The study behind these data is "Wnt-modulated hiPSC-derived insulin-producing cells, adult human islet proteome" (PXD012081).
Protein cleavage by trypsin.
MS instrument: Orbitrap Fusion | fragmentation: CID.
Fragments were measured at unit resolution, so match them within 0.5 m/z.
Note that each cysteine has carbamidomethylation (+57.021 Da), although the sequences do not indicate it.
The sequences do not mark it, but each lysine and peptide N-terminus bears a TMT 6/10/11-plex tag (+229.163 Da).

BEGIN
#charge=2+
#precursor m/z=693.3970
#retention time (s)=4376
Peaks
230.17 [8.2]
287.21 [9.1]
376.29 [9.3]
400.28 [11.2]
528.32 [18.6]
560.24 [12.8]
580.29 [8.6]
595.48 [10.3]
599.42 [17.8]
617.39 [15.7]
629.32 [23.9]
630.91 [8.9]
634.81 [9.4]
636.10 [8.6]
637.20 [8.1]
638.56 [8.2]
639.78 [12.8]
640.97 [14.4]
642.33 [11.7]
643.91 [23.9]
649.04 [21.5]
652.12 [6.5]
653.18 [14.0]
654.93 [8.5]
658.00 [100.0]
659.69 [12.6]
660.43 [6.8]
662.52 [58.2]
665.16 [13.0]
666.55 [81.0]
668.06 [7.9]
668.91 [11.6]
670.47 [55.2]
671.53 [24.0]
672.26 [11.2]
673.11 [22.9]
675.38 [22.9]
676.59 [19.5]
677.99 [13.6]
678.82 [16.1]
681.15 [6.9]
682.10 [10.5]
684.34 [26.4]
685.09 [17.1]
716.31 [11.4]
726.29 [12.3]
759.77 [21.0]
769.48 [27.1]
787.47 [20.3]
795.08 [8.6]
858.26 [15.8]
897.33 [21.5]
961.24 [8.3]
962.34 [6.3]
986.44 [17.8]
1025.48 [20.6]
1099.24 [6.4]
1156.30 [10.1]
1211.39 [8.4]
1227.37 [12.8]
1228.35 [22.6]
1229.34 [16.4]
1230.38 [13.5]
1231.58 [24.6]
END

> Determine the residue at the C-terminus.
R, that is, arginine.

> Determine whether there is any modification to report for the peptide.
Modifications to report: none.

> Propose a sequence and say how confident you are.
GLQAAVQQWR
Certainty: confident

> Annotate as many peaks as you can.
| m/z | ion |
|---|---|
| 670.47 | b(5) |
| 769.48 | b(6) |
| 684.34 | parent-H2O(2+) |
| 671.53 | b(5) isotope |
| 1025.48 | b(8) |
| 787.47 | y(6) |
| 528.32 | b(3) |
| 599.42 | b(4) |
| 986.44 | y(8) |
| 858.26 | y(7) |
| 617.39 | y(4) |
| 716.31 | y(5) |
| 400.28 | b(2) |
| 287.21 | b(1) |